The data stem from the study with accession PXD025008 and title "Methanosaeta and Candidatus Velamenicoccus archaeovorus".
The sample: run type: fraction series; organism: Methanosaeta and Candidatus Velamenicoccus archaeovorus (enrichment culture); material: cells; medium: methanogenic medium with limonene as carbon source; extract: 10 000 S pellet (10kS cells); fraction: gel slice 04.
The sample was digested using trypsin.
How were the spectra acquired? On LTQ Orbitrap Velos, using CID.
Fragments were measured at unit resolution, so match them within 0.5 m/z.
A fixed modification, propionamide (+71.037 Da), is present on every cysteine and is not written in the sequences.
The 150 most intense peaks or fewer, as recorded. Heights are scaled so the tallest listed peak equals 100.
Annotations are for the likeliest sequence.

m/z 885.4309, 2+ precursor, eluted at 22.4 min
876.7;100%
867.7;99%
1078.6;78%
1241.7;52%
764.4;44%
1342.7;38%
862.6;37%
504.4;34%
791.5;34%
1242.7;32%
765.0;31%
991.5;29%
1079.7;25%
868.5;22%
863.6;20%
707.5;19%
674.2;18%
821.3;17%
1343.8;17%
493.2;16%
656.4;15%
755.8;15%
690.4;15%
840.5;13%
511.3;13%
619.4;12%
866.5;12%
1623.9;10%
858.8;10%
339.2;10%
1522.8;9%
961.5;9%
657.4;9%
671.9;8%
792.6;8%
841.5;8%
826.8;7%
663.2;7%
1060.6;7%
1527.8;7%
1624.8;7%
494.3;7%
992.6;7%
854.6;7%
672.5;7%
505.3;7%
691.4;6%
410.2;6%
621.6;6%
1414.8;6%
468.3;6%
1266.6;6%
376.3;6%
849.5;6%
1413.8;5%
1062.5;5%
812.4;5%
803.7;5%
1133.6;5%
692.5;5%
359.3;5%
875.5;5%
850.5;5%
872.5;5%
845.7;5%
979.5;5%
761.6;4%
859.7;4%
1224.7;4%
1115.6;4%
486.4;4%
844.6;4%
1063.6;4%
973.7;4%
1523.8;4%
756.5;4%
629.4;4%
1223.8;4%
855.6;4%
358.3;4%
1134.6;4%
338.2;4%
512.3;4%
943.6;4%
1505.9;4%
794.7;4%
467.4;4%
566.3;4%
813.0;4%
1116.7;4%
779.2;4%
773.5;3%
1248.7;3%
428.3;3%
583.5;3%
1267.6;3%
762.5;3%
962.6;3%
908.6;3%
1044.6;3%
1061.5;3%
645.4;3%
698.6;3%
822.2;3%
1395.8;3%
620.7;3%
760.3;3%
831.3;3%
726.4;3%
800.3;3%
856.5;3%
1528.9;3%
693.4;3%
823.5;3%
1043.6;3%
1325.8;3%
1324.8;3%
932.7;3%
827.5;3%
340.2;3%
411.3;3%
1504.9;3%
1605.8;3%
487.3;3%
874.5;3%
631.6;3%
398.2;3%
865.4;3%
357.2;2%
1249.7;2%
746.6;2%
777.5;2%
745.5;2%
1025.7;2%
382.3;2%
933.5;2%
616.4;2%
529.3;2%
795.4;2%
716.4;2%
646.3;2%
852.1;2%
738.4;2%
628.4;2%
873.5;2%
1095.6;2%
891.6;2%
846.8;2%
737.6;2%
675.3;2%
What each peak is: y_3 +QTK at 376.3 | y_4 +K at 504.4 | y_5 +D at 619.4 | y_6 +A at 690.4 | y_7 +T at 791.5 | y_8 +A at 862.6 | y_9 +E at 991.5 | y_10 +S at 1078.6 | y_11 +Y at 1241.7 | y_12 +T at 1342.7 | y_12^2 at 671.9 | y_13 +A at 1413.8 | y_13^2 at 707.5 | y_14 +N at 1527.8 | y_14^2 at 764.4 | y_15^2 +I at 821.3 | b_3 +EIN at 357.2 | b_4 +A at 428.3 | b_5 +T at 529.3 | b_9 at 979.5 | b_12 +TAD at 1266.6 | b_14 +KQ at 1522.8 | y_3-18 at 358.3 | y_3-17 at 359.3 | y_8-18 at 844.6 | y_10-18 at 1060.6 | y_13-18 at 1395.8 | b_3-18 at 339.2 | b_4-18 at 410.2 | b_5-18 at 511.3 | b_6-18 at 674.2 | b_9-18 at 961.5 | b_10-18 at 1062.5 | b_11-18 at 1133.6 | b_15-18 at 1605.8 | b_15 or y_15-17 at 1623.9 | precursor-18^2 at 876.7 | y_4 isotope at 505.3 | y_6 isotope at 691.4 | y_7 isotope at 792.6 | y_8 isotope at 863.6 | y_9 isotope at 992.6 | b_10-18 isotope at 1063.6 | y_10 isotope at 1079.7 | y_11 isotope at 1242.7 | b_12 isotope at 1267.6 | y_12 isotope at 1343.8 | b_14 isotope at 1523.8 | y_14 isotope at 1528.9
ID: EINATYSEATADKQTK
Match probability: 0.99
Molecular formula: C74H120N20O30
Monoisotopic mass: 1768.8479 Da
Precursor mass error: -0.4 ppm
Backbone bonds with an ion: 14 of 15
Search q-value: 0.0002
Neutral mass: 1768.847 Da